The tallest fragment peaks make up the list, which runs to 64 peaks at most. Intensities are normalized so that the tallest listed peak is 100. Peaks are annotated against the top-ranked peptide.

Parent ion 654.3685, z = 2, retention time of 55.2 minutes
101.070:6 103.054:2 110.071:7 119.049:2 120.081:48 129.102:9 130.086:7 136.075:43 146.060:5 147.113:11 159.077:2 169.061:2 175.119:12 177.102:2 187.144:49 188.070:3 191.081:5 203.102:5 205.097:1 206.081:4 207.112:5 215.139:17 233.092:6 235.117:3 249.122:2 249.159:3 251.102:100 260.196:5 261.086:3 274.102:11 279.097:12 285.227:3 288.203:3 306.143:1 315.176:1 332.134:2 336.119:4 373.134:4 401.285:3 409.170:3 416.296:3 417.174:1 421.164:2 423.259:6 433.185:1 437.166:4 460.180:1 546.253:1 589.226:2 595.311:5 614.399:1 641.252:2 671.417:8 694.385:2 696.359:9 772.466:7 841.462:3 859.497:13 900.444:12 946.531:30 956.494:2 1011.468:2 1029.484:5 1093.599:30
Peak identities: 120.081 immonium F; 175.119 y1; 187.144 a2; 215.139 b2; 288.203 y2; 401.285 y3; 614.399 y5; 671.417 y6; 772.466 y7; 859.497 y8; 946.531 y9; 1093.599 y10
Likeliest peptide: TLFSSTGNVIIR [near certain]
PTMs: none
Molecular formula: C58H98N16O18
Calculated monoisotopic mass: 1306.7245 Da
Precursor error: -1.6 ppm
Matched intensity: 39%
Cleavages seen: 9 of 11
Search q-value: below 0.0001
Neutral mass: 1306.722 Da
Likely interfering peptide: DYEGFTGDYIK, 2+, precursor 654.29. Ions: 147.113 y1; 260.196 y2; 279.097 b2; 423.259 y3; 595.311 y5; 696.359 y6; 900.444 y8; 1029.484 y9

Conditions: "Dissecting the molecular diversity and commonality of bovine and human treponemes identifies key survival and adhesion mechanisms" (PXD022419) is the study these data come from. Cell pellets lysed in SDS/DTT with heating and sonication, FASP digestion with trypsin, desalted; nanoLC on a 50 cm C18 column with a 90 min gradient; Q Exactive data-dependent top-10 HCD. Conditions of this sample: material: cell pellet. Proteolysis was carried out with trypsin. The instrument in this experiment was Q Exactive.